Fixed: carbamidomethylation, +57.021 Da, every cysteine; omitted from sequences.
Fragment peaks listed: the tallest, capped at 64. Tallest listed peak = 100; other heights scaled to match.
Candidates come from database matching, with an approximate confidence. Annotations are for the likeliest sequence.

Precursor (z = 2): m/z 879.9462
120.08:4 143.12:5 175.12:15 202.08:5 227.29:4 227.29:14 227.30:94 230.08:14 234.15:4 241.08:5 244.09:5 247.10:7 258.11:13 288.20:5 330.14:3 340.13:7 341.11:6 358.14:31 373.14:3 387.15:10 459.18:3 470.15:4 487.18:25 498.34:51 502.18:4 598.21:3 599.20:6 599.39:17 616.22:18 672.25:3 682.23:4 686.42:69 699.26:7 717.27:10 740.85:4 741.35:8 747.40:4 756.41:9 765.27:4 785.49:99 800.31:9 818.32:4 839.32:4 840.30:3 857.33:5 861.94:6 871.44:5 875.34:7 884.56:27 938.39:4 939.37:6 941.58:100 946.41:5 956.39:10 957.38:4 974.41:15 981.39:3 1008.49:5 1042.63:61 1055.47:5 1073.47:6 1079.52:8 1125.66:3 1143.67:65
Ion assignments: 175.12 y1, 288.20 y2, 498.34 y4, 599.39 y5, 686.42 y6, 785.49 y7, 884.56 y8, 941.58 y9, 1042.63 y10, 1143.67 y11, 230.08 b2, 358.14 b3, 487.18 b4, 616.22 b5, 717.27 b6, 818.32 b7, 875.34 b8, 974.41 b9, 1073.47 b10, 1125.66 y11-H2O, 756.41 y14-H2O++, 340.13 b3-H2O, 341.11 b3-NH3, 470.15 b4-NH3, 598.21 b5-H2O, 599.20 b5-NH3, 699.26 b6-H2O, 800.31 b7-H2O, 857.33 b8-H2O, 956.39 b9-H2O, 957.38 b9-NH3, 1055.47 b10-H2O, 202.08 a2, 330.14 a3, 459.18 a4, 946.41 a9, 871.44 parent-NH3++, 244.09 DQ internal, 258.11 QE internal, 373.14 DQE internal, 387.15 QEE internal, 502.18 DQEE internal
Possible sequences:
  NDQEETTGVVSTPLIR - 0.99
Intensity explained: 79%
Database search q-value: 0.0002
Protein: HLA class II histocompatibility antigen, DQ beta 1 chain (HLA-DQB1, P01920)
Order taken from the database: N1-D2, P13-L14

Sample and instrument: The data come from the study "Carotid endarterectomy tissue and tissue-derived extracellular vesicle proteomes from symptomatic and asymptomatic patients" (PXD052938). This sample is of Homo sapiens origin. Digestion of the proteins employed trypsin. Mass spectrometer: Orbitrap Exploris 480. Fragmentation method: HCD.